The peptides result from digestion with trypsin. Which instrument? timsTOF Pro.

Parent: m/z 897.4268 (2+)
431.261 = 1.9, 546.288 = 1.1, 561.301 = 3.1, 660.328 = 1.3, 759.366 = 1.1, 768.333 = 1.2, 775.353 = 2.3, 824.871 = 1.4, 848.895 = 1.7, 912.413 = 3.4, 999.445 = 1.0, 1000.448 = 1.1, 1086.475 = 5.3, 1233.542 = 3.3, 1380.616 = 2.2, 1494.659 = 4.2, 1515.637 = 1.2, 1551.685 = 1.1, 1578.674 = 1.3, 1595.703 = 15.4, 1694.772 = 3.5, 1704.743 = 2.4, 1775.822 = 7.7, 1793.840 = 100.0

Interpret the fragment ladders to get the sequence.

Precursor neutral mass is 1792.839 Da (m/z 897.4268, charge state 2+).

In the y series, reading runs from the C-terminus and begins at water plus a proton (19.018):
y? 431.261: +412.243 = residues left unassigned
y? 546.288: +115.027 = D
y? 660.328: +114.040 = N
y? 775.353: +115.025 = D
y? 912.413: +137.060 = H
y? 999.445: +87.032 = S
y? 1086.475: +87.030 = S
y? 1233.542: +147.067 = F
y? 1380.616: +147.074 = F
y? 1494.659: +114.043 = N
y? 1595.703: +101.044 = T
y? 1694.772: +99.069 = V
Delta mass, final y ion to intact peptide (MH+): 99.07 = V

What the steps support is VVTNFFSSHDND[gap 412.243]; they leave the rest open.

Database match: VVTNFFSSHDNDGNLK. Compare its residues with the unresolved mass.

412.243: GNLK, 412.243 by calculation
The whole peptide comes to 1792.838 Da, against 1792.839 measured.

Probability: 0.99
Fragment ions:
| m/z | ion |
|---|---|
| 431.261 | y4 |
| 546.288 | y5 |
| 561.301 | b5 |
| 660.328 | y6 |
| 775.353 | y7 |
| 912.413 | y8 |
| 999.445 | y9 |
| 1000.448 | y9 isotope |
| 1086.475 | y10 |
| 1233.542 | y11 |
| 1380.616 | y12 |
| 1494.659 | y13 |
| 1578.674 | y14-NH3 |
| 1595.703 | y14 |
| 1694.772 | y15 |
| 1793.840 | precursor |